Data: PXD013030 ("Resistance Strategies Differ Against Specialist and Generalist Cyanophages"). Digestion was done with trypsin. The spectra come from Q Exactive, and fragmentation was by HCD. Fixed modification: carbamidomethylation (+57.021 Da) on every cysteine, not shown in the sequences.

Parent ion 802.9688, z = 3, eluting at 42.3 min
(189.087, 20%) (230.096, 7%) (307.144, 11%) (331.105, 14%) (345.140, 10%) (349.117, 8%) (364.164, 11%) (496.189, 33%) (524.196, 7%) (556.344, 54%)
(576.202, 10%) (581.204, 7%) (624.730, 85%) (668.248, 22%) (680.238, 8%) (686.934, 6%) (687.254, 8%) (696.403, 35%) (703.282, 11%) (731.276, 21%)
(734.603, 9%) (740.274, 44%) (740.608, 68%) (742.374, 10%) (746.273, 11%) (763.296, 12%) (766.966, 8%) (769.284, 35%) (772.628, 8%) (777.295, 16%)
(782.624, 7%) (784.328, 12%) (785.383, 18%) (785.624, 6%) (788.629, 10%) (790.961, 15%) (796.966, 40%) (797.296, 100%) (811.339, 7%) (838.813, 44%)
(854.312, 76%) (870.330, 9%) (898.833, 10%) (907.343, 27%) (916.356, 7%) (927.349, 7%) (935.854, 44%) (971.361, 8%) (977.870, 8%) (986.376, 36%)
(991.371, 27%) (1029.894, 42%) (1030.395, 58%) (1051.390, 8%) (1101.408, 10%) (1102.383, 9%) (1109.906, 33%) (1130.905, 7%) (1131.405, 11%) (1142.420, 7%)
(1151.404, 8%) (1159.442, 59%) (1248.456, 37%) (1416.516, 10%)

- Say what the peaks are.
  307.144 -> y2; 364.164 -> y3; 524.196 -> y4; 668.248 -> y6; 797.296 -> y7; 854.312 -> y8; 991.371 -> y9; 496.189 -> y9^2; 1151.404 -> y10; 576.202 -> y10^2; 1248.456 -> y11; 624.730 -> y11^2; 746.273 -> y13^2; 838.813 -> y15^2; 907.343 -> y16^2; 935.854 -> y17^2; 986.376 -> y18^2; 1029.894 -> y19^2; 686.934 -> y19^3; 1109.906 -> y20^2; 740.274 -> y20^3; 769.284 -> y21^3; 189.087 -> b2; 349.117 -> b3; 731.276 -> b7; 916.356 -> b9; 1030.395 -> b10; 1159.442 -> b11; 1416.516 -> b13; 777.295 -> b14^2; 870.330 -> b16^2; 898.833 -> b17^2; 1130.905 -> b21^2; 977.870 -> y18-NH3^2; 331.105 -> b3-H2O; 1142.420 -> b11-NH3; 703.282 -> a7; 796.966 -> precursor-H2O^3; 740.608 -> y20^3 iso1; 1131.405 -> b21^2 iso1

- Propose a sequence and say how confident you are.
  TSCSTGHANNEPCHGEGSCGCK, confident